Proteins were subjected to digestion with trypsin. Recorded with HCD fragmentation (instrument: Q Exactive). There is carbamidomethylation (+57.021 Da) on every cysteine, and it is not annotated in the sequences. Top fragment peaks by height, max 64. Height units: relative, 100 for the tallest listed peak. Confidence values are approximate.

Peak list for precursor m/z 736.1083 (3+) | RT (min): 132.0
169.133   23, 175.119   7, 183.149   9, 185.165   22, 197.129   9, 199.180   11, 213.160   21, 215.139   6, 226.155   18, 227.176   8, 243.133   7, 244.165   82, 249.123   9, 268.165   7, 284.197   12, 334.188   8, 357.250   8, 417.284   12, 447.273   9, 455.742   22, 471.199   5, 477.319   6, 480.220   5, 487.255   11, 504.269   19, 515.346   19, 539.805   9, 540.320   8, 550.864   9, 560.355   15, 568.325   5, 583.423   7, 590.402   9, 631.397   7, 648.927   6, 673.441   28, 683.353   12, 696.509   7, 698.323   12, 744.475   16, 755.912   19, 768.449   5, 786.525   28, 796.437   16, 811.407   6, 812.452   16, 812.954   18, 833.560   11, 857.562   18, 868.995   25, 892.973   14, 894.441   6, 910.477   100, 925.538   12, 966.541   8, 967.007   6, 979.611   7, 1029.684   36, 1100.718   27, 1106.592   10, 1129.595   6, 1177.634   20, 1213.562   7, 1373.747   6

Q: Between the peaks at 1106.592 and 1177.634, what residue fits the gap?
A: Spacing 71.042 -> alanine (A), residue mass 71.037.

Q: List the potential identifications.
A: VLAFHDINPVAPVHILIIPK (very high)

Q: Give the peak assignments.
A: 169.13 internal-PV-CO; 185.17 a2; 197.13 internal-PV; 199.18 internal-IL-CO; 213.16 b2; 226.16 y2-H2O; 227.18 internal-IL; 244.17 y2; 268.17 internal-PVA; 284.20 b3; 334.19 internal-PVH; 357.25 y3; 417.28 y7++; 447.27 internal-PVHI; 455.74 b8++; 471.20 internal-AFHD; 477.32 internal-HILI; 480.22 internal-HDIN; 504.27 b9++; 515.35 y9++; 550.86 y10++; 560.36 internal-PVHIL; 568.33 b5; 583.42 y5; 648.93 y12++; 673.44 internal-PVHILI; 683.35 b6; 755.91 b14++; 796.44 b7; 812.45 b15++; 812.95 b15++ isotope; 833.56 y7; 869.00 b16++; 910.48 b8; 925.54 b17++; 1029.68 y9; 1100.72 y10; 1106.59 b10; 1177.63 b11; 1373.75 b13

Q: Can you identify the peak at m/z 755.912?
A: At m/z 755.912: b14++, corresponding to the first 14 residues (VLAFHDINPVAPVH), charge 2+.

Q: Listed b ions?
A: b2, b3, b5, b6, b7, b8, b9, b10, b11, b13, b14, b15, b16 and b17.

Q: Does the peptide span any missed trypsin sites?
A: It has none.

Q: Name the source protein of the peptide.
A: Uncharacterized HIT-like protein aq_141 (aq_141, O66536), residues 27 to 46.